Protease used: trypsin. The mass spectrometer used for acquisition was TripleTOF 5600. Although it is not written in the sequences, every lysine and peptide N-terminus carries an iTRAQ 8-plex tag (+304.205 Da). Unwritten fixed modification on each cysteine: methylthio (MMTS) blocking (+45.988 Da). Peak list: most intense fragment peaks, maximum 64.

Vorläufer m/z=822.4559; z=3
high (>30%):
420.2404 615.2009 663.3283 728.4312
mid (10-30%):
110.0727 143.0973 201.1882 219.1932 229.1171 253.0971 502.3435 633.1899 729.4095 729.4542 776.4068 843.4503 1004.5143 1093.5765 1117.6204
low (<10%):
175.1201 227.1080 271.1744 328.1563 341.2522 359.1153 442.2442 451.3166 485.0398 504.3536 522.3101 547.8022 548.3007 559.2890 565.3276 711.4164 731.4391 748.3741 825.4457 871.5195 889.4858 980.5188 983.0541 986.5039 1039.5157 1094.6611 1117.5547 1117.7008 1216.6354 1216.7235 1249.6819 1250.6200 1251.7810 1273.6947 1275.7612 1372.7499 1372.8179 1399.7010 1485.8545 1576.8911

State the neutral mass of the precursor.
Take the m/z, subtract 1.00728, multiply what remains by 3, and you get 2464.346 Da.

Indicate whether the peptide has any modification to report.
No, none.

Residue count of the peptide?
19 residues.

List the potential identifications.
DQDILDLVGVLHDPETLLR
Certainty: 0.99
Competing matches: none

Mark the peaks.
110.0727 is imm. H | 175.1201 is y(1) | 229.1171 is int DI | 271.1744 is y(2)-17 | 420.2404 is b(1) | 502.3435 is y(4) | 548.3007 is b(2) | 663.3283 is b(3) | 711.4164 is y(6)-17 | 728.4312 is y(6) | 731.4391 is y(13)^2 | 776.4068 is b(4) | 825.4457 is y(7)-18 | 843.4503 is y(7) | 889.4858 is b(5) | 980.5188 is y(8) | 986.5039 is b(6)-18 | 1004.5143 is b(6) | 1117.6204 is b(7) | 1249.6819 is y(11) | 1273.6947 is b(9) | 1372.7499 is b(10) | 1485.8545 is b(11) | 1576.8911 is y(14)

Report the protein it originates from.
Porphobilinogen deaminase (HMBS, P08397), residues 228 to 246.

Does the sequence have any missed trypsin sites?
It has none.